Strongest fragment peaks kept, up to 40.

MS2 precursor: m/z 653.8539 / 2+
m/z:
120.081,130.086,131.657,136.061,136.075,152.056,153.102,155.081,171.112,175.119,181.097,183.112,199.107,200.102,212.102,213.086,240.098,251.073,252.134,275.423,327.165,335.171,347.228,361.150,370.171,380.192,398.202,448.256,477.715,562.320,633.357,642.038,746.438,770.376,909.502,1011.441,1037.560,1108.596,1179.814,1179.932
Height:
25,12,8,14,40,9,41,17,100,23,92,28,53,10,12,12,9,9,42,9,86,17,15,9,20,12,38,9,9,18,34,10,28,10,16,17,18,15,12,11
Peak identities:
ion	m/z
y3 +TVK	347.228
y5 +SQ	562.320
y6 +A	633.357
y7 +I	746.438
y8 +Y	909.502
y10 +GA	1037.560
y11 +A	1108.596
b2 +[+26.0157]-AT	199.107
b4 +AG	327.165
b5 +A	398.202
y1-17	130.086
b2-18	181.097
b3-18	252.134
b5-18	380.192
a2	171.112
internal AGA	200.102
Y immonium	136.075
Peptide matches:
1. [+26.0157]-ATAGAYIASQTVK - 0.90
Error: +0.3 ppm | Explained intensity: 65% | Bond coverage: 8 of 12 | Neutral mass: 1305.693 Da

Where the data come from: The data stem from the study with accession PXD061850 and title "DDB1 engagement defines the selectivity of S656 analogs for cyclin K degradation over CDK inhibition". Derived from Homo sapiens. The sample: strain: OCI-AML5; material: cells. Peptides were produced with trypsin as the protease. Fragment spectra were generated by HCD and measured on Q Exactive HF.